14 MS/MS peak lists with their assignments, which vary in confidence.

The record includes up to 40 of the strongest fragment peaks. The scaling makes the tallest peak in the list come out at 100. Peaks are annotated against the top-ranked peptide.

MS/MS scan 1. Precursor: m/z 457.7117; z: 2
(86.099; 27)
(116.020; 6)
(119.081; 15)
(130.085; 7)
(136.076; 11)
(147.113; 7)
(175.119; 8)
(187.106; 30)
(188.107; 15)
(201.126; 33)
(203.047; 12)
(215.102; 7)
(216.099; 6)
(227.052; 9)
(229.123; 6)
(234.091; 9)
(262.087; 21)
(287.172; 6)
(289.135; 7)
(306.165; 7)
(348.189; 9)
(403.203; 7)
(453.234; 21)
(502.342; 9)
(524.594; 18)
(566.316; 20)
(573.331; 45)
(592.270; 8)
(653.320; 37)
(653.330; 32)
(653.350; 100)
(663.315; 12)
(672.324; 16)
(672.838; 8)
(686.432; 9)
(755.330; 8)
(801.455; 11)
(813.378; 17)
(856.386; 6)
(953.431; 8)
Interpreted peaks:
ion	m/z
y1	175.119
y2	306.165
y3	453.234
y4	566.316
y5	653.350
y6	813.378
b2	262.087
y2-NH3	289.135
a2	234.091
L/I immonium	86.099
Proposed peptide: TC[Carbamidomethyl]SLFMR
Est. probability: 0.99
Monoisotopic mass: 913.4150 Da; Share of listed intensity explained: 36%

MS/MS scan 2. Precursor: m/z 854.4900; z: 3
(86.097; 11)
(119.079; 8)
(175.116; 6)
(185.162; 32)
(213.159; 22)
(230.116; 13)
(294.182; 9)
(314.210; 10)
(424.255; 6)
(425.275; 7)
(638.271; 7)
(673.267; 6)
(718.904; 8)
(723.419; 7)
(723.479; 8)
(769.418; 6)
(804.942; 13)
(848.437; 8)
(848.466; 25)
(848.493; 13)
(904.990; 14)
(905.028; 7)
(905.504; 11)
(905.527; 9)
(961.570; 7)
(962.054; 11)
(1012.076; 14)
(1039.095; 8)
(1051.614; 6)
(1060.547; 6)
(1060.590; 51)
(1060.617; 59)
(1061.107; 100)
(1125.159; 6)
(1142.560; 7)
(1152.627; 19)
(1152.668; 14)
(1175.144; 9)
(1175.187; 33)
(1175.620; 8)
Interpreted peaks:
ion	m/z
y1	175.116
y12	1152.627
y15^2	718.904
y16^2	769.418
y17^2	804.942
y18^2	848.466
y19^2	904.990
y21^2	1012.076
y22^2	1060.590
y24^2	1175.144
b2	213.159
b3	314.210
b4-H2O	424.255
a2	185.162
precursor-H2O^3	848.493
internal PTLL	425.275
L/I immonium	86.097
Proposed peptide: LVTQPTLLSATAGRPSGSTPLGPLAR
Est. probability: 0.90
Monoisotopic mass: 2560.4337 Da; Share of listed intensity explained: 43%

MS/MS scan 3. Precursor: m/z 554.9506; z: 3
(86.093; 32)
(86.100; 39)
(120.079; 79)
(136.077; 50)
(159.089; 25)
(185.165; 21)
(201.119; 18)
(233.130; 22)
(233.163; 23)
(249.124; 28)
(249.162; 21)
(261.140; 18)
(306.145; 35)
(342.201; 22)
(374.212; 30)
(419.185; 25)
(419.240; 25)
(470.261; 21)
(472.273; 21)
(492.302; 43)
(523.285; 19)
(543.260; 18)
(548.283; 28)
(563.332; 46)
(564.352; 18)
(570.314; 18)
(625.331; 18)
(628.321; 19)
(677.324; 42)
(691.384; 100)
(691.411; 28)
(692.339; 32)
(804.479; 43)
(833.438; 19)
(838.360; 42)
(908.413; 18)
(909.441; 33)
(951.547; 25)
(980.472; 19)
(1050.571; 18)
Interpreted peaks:
ion	m/z
y3	419.240
y4	548.283
y5	677.324
y6^2	419.185
y7	908.413
b4	470.261
Proposed peptide: QLLDTIAAC[Carbamidomethyl]EEMLR
Est. probability: 0.90
Monoisotopic mass: 1661.8117 Da; Share of listed intensity explained: 13%

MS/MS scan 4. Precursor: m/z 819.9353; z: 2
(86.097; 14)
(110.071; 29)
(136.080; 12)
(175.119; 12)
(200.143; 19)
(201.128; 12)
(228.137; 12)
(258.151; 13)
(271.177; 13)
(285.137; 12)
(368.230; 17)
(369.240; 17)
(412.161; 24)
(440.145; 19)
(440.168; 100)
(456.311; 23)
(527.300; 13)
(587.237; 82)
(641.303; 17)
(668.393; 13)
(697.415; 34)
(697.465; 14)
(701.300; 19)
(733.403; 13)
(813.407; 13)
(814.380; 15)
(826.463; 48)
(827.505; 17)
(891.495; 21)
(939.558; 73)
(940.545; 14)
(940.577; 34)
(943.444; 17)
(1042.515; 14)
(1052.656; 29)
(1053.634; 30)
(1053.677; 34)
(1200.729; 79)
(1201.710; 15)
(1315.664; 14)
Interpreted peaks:
ion	m/z
y1	175.119
y8	826.463
y9	939.558
y10	1052.656
y13^2	733.403
b3	440.168
b4	587.237
b6	813.407
y2-NH3	271.177
y3-NH3	368.230
a3	412.161
internal HF	285.137
L/I immonium	86.097
H immonium	110.071
Proposed peptide: [Acetyl]-MEHFLLEVAAAPLR
Est. probability: 0.90
Monoisotopic mass: 1637.8599 Da; Share of listed intensity explained: 47%

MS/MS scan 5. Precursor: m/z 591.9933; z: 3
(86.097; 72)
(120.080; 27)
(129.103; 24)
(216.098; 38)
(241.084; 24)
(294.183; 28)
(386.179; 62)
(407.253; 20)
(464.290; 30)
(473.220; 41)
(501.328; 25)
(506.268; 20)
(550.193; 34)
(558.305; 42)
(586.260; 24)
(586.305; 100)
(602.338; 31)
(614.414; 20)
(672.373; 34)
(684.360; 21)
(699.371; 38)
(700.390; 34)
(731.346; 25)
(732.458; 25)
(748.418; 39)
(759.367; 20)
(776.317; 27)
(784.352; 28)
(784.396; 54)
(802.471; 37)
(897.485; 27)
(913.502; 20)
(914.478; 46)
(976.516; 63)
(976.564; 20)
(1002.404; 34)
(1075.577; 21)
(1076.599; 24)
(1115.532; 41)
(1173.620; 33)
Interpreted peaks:
ion	m/z
y2	294.183
y4	464.290
y6	748.418
y8	976.516
y9	1075.577
b3	386.179
b4	473.220
b5	586.305
b6	699.371
b10	1173.620
b12^2	684.360
y1-H2O	129.103
a5	558.305
L/I immonium	86.097
F immonium	120.080
Proposed peptide: RNDSIIVDIFHGLFK
Est. probability: 0.99
Monoisotopic mass: 1772.9574 Da; Share of listed intensity explained: 47%

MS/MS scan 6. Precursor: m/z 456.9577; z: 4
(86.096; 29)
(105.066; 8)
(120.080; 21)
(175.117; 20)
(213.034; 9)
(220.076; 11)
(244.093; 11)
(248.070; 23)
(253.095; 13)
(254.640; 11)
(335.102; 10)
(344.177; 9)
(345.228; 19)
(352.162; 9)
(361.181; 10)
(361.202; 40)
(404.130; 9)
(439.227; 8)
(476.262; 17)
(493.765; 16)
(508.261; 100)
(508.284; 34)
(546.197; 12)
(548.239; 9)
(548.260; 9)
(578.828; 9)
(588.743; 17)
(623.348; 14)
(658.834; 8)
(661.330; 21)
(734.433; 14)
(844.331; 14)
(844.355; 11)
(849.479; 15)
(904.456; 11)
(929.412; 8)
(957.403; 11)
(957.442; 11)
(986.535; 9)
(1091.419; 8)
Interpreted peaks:
ion	m/z
y1	175.117
y2	361.202
y3	508.261
y3^2	254.640
y5	734.433
y7	986.535
y7^2	493.765
y9^2	578.828
y10^2	658.834
b2	248.070
b3	335.102
b10^2	546.197
y2-NH3	344.177
b4-H2O	404.130
a2	220.076
internal HD	253.095
internal VHD	352.162
L/I immonium	86.096
F immonium	120.080
Proposed peptide: SC[Carbamidomethyl]SSSC[Carbamidomethyl]AVHDLIFWR
Est. probability: 0.99
Monoisotopic mass: 1823.8083 Da; Share of listed intensity explained: 58%

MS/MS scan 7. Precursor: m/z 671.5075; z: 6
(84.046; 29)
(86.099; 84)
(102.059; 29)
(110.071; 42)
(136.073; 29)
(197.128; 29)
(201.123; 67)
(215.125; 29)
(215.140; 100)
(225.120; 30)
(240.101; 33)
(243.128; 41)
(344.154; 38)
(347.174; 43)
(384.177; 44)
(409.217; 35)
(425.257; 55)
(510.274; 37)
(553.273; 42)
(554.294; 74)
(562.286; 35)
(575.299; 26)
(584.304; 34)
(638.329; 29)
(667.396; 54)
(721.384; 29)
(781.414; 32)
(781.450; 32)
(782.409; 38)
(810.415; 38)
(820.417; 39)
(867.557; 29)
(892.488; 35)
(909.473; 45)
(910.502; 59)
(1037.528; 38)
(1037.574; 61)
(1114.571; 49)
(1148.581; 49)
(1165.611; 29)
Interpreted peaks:
ion	m/z
y3	425.257
y4	554.294
y5	667.396
y6	781.414
y7	909.473
y8	1037.528
y9	1165.611
b2	243.128
b11^2	575.299
y8-H2O^2	510.274
y9-NH3	1148.581
y18-NH3^2	1114.571
b2-H2O	225.120
b7-H2O	721.384
a2	215.140
internal LS	201.123
internal PASQLS	584.304
L/I immonium	86.099
H immonium	110.071
Proposed peptide: EIPASQLSHVSESVNNSIFHQIAEQLQQQNLEHLR
Est. probability: 0.60

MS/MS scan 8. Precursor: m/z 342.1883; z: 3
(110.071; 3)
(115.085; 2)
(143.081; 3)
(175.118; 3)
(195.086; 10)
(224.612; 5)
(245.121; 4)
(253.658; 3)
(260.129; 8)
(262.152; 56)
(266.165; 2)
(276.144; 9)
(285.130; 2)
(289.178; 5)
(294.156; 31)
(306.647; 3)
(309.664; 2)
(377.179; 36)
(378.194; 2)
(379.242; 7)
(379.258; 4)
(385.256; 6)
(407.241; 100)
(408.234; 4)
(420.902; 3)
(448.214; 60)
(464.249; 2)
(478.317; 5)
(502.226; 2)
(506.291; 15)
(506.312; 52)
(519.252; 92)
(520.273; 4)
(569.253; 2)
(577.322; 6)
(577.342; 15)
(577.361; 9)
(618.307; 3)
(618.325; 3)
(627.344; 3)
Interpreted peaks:
ion	m/z
y1	175.118
y2	262.152
y3	377.179
y4	448.214
y4^2	224.612
y5	519.252
y5^2	260.129
y6	618.325
y6^2	309.664
b2	195.086
b3	294.156
b4	407.241
b5	506.312
b5^2	253.658
b6	577.342
b6^2	289.178
y2-NH3	245.121
y5-NH3	502.226
b3-H2O	276.144
a3	266.165
a5	478.317
internal AA-CO	115.085
internal AA	143.081
H immonium	110.071
Proposed peptide: HGVIVAADSR
Est. probability: 0.99
Monoisotopic mass: 1023.5461 Da; Share of listed intensity explained: 87%

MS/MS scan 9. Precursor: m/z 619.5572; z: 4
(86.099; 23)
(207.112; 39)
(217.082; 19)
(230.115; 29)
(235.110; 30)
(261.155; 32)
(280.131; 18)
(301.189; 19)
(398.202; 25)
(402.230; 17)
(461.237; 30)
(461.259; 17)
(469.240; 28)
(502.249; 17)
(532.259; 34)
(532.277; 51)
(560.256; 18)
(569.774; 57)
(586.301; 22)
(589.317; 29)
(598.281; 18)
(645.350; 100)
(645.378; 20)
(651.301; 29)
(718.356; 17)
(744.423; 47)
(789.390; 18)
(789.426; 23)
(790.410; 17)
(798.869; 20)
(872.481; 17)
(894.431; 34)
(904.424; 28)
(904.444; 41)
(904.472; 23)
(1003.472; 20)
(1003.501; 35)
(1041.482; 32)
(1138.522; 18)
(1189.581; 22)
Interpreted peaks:
ion	m/z
y2	261.155
y4	461.237
y5	532.277
y6	645.350
y7	744.423
y8	872.481
y19^2	1003.501
b6	598.281
y11-H2O^2	586.301
b3-H2O	280.131
b7-H2O	651.301
internal PATQ	398.202
internal PATQA	469.240
Proposed peptide: EAPATQASSTTQLTDTQVLAAENK
Est. probability: 0.90
Monoisotopic mass: 2474.2136 Da; Share of listed intensity explained: 40%

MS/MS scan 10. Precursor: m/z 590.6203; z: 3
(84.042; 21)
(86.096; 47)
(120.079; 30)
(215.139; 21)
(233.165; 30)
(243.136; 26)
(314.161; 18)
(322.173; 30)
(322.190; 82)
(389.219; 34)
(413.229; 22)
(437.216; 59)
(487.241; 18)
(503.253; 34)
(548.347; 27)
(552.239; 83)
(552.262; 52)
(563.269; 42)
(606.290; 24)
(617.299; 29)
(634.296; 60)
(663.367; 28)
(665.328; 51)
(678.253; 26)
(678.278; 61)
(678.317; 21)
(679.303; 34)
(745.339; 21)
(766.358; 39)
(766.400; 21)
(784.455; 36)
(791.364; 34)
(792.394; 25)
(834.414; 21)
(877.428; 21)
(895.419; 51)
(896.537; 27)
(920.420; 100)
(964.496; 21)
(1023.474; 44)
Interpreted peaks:
ion	m/z
y2	322.190
y3	437.216
y4	552.239
y5	665.328
y6	766.358
y7	895.419
y8	1023.474
b3	389.219
b4	503.253
b5	634.296
a2	233.165
internal TL	215.139
L/I immonium	86.096
F immonium	120.079
Proposed peptide: FIQNMIQETLDDFR
Est. probability: 0.99
Monoisotopic mass: 1768.8454 Da; Share of listed intensity explained: 45%

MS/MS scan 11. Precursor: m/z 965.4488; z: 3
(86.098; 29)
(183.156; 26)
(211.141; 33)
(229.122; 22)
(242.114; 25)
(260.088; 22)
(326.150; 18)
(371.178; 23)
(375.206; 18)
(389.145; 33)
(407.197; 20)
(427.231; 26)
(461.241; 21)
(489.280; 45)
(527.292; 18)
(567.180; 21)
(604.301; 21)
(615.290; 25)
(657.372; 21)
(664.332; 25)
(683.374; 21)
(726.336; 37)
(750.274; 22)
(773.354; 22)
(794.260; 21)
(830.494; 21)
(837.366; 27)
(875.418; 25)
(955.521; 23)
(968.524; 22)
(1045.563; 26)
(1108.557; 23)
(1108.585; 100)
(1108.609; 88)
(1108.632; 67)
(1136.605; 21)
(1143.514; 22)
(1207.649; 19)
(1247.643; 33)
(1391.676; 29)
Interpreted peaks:
ion	m/z
y5	657.372
y10	1108.609
y11	1207.649
b3	260.088
b5	567.180
b4-H2O	389.145
internal PGS	242.114
internal C[Carbamidomethyl]PI	371.178
internal SPLY	461.241
L/I immonium	86.098
Proposed peptide: DGSFC[Carbamidomethyl]PIVMC[Carbamidomethyl]GDFNSVPGSPLYSFIK
Est. probability: 0.60

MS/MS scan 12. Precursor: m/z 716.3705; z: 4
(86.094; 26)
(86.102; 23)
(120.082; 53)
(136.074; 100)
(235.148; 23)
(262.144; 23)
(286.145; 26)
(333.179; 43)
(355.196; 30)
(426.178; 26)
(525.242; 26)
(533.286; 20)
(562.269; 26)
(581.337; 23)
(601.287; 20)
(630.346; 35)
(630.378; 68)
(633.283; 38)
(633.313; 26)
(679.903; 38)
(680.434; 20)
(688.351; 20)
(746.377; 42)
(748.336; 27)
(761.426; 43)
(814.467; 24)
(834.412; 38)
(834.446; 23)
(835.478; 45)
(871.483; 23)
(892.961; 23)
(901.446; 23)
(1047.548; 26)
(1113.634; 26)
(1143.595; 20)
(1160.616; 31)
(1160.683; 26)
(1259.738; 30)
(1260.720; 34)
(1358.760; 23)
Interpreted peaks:
ion	m/z
y2	262.144
y3	333.179
y5	533.286
y8	834.446
y10	1047.548
y13	1358.760
y13^2	679.903
y14^2	761.426
b6	633.283
b7	746.377
y11-NH3	1143.595
internal PSIG	355.196
L/I immonium	86.094
F immonium	120.082
Y immonium	136.074
Proposed peptide: YDPSIGIYGLDFYVVLGRPGFSIADK
Est. probability: 0.90
Monoisotopic mass: 2861.4640 Da; Share of listed intensity explained: 43%

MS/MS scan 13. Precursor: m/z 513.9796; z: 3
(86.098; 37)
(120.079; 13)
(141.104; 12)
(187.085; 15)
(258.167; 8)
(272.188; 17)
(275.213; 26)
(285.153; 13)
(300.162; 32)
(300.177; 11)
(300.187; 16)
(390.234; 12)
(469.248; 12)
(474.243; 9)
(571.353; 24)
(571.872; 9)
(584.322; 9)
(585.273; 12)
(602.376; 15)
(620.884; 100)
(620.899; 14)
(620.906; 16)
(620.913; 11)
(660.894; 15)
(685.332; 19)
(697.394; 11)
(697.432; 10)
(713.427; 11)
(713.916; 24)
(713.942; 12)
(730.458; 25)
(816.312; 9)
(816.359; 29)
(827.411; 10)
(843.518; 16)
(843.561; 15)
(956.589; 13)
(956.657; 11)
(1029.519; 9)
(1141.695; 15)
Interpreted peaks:
ion	m/z
y3	390.234
y5	602.376
y6	730.458
y7	843.518
y10	1141.695
y10^2	571.353
y11^2	620.884
y12^2	713.916
b5	584.322
b6	697.394
y6-NH3	713.427
internal VGQ	285.153
L/I immonium	86.098
Proposed peptide: LWVGQLLQLVDKK
Est. probability: 0.99
Monoisotopic mass: 1538.9184 Da; Share of listed intensity explained: 45%

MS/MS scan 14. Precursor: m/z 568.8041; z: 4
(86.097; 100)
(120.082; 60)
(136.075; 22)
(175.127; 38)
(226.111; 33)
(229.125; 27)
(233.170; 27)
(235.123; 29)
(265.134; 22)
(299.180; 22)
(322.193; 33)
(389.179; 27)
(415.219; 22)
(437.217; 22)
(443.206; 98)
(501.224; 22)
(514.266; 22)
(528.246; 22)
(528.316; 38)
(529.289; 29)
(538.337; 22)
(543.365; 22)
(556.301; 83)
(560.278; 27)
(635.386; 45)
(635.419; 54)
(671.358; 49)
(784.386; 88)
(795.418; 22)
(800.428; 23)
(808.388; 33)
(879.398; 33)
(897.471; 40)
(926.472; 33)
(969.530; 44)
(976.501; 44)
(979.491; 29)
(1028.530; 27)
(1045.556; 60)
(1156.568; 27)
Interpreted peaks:
ion	m/z
y2	322.193
y3	437.217
y6	808.388
b6	671.358
b9	969.530
L/I immonium	86.097
F immonium	120.082
Proposed peptide: VGC[Carbamidomethyl]LQLINALITPAEELDFR
Est. probability: 0.90
Monoisotopic mass: 2271.1933 Da; Share of listed intensity explained: 22%

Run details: Sample source (organism): Homo sapiens. Shotgun proteome profiling of a human induced pluripotent stem cell line using a long monolithic silica C18 column without prefractionation. Replicate injections were measured to build a protein database; no experimental comparison is designed. The peptides come from proteins digested with trypsin. Instrument | TripleTOF 5600.